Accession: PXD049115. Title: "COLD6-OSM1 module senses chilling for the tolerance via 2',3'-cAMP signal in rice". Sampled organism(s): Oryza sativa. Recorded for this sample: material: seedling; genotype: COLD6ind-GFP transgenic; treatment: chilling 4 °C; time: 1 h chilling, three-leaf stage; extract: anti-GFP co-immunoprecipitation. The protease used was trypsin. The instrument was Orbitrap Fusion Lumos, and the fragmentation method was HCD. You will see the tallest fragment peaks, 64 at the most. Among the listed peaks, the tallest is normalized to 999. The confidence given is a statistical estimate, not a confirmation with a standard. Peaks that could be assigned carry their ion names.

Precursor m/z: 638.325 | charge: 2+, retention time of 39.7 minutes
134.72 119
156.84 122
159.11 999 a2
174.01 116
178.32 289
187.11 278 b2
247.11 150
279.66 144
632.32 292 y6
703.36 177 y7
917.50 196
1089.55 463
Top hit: SVGDLTAADLEGK, probability 90%
PTMs: none; Cleavages seen: 3 of 12; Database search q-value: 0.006; Neutral mass: 1274.635 Da; Order taken from the database: S1-V2, G3-T6, A8-K13